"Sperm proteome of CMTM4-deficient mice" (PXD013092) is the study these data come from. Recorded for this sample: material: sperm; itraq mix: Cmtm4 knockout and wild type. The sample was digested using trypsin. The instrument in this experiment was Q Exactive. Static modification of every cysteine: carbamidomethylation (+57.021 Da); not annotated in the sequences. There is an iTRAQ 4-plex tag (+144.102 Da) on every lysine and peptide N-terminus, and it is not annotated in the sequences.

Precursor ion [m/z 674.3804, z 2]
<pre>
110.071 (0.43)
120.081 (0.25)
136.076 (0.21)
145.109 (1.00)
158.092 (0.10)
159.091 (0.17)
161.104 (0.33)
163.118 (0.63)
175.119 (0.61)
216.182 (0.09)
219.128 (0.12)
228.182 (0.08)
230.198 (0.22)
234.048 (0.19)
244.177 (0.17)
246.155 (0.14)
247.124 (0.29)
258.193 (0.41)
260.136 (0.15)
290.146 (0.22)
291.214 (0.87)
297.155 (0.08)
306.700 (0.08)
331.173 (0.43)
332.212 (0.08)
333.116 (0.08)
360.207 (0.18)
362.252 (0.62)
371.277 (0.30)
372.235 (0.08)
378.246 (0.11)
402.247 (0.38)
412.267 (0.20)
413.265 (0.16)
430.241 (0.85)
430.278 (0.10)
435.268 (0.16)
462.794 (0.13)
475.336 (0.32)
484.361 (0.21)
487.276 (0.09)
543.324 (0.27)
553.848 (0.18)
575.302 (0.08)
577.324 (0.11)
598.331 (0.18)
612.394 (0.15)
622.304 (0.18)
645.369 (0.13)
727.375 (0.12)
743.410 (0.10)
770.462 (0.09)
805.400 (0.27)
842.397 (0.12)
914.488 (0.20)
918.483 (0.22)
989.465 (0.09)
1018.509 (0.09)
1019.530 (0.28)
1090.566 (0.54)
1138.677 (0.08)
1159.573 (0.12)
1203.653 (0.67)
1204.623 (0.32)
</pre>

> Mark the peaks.
y1	175.119
y2	246.155
y6	645.369
y7	805.400
y8	918.483
y9	1019.530
y10	1090.566
b1	258.193
b3	430.278
y1-17	158.092
b3-18	412.267
a1	230.198
tag ion	145.109

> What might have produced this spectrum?
LATLCAQLSAR
Posterior probability: 0.99
Not ruled out: -

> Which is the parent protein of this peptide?
Sphingomyelin phosphodiesterase (Smpd1, Q04519), residues 588 to 598.

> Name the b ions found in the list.
b1 and b3.